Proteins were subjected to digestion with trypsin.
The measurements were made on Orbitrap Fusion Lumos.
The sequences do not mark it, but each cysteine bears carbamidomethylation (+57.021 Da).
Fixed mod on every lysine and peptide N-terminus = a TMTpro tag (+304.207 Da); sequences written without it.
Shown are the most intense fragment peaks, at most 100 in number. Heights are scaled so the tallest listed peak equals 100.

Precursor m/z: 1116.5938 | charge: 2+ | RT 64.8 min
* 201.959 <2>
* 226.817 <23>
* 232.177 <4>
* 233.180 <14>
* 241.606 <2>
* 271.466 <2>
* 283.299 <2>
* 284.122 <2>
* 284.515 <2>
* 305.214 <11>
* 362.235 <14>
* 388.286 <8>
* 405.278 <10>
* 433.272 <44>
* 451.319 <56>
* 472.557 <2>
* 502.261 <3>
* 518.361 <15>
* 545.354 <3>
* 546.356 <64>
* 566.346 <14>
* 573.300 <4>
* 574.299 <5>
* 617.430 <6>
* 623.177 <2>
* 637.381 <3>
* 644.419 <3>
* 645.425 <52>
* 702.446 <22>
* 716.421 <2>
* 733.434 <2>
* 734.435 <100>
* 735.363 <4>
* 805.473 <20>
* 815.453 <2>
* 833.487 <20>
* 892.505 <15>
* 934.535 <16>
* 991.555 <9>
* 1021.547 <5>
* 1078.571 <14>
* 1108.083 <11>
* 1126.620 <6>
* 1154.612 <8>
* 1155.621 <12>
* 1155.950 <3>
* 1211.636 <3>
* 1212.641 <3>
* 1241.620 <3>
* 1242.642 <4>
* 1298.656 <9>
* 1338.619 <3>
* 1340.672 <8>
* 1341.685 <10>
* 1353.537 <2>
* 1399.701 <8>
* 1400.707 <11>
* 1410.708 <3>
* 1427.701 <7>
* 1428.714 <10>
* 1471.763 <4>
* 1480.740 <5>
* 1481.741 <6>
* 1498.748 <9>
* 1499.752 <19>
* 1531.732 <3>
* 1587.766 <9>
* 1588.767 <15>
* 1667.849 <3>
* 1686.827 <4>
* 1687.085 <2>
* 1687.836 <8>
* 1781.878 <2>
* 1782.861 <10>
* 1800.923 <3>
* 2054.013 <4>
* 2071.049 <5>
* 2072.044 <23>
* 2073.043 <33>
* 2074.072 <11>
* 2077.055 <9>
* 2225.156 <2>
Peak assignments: 451.319 -> y1, 566.346 -> y2, 637.381 -> y3, 734.435 -> y4, 805.473 -> y5, 892.505 -> y6, 1021.547 -> y7, 1078.571 -> y8, 1241.620 -> y9, 1298.656 -> y10, 1399.701 -> y11, 1587.766 -> y13, 1686.827 -> y14, 362.235 -> b1, 433.272 -> b2, 546.356 -> b3, 645.425 -> b4, 702.446 -> b5, 833.487 -> b6, 934.535 -> b7, 991.555 -> b8, 1154.612 -> b9, 1211.636 -> b10, 1340.672 -> b11, 1427.701 -> b12, 1498.748 -> b13, 1781.878 -> b16, 716.421 -> y4-H2O, 1480.740 -> b13-H2O, 405.278 -> a2, 518.361 -> a3, 617.430 -> a4, 1126.620 -> a9, 1108.083 -> precursor-NH3 2+, 284.122 -> internal PAD, 305.214 -> whole tag, 1212.641 -> b10 13C, 1341.685 -> b11 13C, 1400.707 -> y11 13C, 1428.714 -> b12 13C, 1481.741 -> b13-H2O 13C, 1588.767 -> y13 13C, 1687.836 -> y14 13C
Best hit: GAIVGMTGYGESAPADK
Estimated confidence: confident, 99%
Lower-ranked matches: none found
Calculated mass: 2231.1753 Da
Backbone bonds with an ion: 16 of 16
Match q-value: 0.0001
Neutral mass: 2231.173 Da